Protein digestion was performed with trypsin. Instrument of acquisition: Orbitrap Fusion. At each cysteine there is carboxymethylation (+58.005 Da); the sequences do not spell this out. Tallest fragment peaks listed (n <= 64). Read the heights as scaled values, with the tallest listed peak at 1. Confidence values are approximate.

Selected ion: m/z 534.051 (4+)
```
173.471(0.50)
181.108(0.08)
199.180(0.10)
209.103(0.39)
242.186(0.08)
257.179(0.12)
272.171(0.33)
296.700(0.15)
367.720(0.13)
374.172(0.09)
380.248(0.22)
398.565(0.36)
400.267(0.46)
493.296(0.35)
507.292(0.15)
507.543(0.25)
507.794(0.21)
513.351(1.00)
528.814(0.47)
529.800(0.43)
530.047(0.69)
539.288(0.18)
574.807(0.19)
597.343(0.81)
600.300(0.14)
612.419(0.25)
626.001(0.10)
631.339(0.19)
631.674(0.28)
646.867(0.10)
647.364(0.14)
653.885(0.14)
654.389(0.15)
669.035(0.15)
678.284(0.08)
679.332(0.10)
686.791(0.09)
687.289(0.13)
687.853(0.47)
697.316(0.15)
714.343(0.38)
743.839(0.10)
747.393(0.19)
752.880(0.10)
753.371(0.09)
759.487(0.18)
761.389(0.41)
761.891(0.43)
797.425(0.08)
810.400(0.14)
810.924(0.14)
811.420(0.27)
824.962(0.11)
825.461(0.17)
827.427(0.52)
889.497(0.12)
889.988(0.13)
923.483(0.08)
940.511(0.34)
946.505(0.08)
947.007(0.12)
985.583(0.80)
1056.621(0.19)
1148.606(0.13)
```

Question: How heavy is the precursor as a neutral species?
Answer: Computed: 2132.175 Da. Method: (m/z − 1.00728) × 4.

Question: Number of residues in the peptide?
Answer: Number of residues: 18.

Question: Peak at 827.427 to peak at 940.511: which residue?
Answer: Peak-to-peak difference 113.084; matches leucine or isoleucine (L/I), residue mass 113.084.

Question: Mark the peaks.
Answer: [(272.171, "y2"), (400.267, "y3"), (513.351, "y4"), (257.179, "y4 2+"), (612.419, "y5"), (759.487, "y6"), (380.248, "y6 2+"), (985.583, "y8"), (493.296, "y8 2+"), (1056.621, "y9"), (528.814, "y9 2+"), (597.343, "y10 2+"), (398.565, "y10 3+"), (653.885, "y11 2+"), (824.962, "y14 2+"), (946.505, "y16 2+"), (631.339, "y16 3+"), (669.035, "y17 3+"), (242.186, "b2"), (600.300, "b5"), (714.343, "b6"), (827.427, "b7"), (940.511, "b8"), (539.288, "b9 2+"), (1148.606, "b10"), (574.807, "b10 2+"), (687.853, "b12 2+"), (761.389, "b13 2+"), (810.924, "b14 2+"), (697.316, "b6-NH3"), (810.400, "b7-NH3"), (923.483, "b8-NH3"), (752.880, "b13-NH3 2+"), (529.800, "parent-NH3 4+"), (181.108, "internal HA-CO"), (209.103, "internal HA"), (374.172, "internal PEF"), (530.047, "parent-NH3 4+ isotope"), (631.674, "y16 3+ isotope"), (654.389, "y11 2+ isotope"), (761.891, "b13 2+ isotope"), (825.461, "y14 2+ isotope"), (947.007, "y16 2+ isotope")]

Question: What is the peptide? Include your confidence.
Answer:
1) KLNEDNLLHAPEFVIKPR (99%)

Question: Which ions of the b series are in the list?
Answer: b2, b5, b6, b7, b8, b9, b10, b12, b13 and b14.

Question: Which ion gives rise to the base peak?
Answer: mz=513.351; ion=y4; description=the last 4 residues (IKPR), charge 1+

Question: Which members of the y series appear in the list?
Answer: y2, y3, y4, y5, y6, y8, y9, y10, y11, y14, y16 and y17.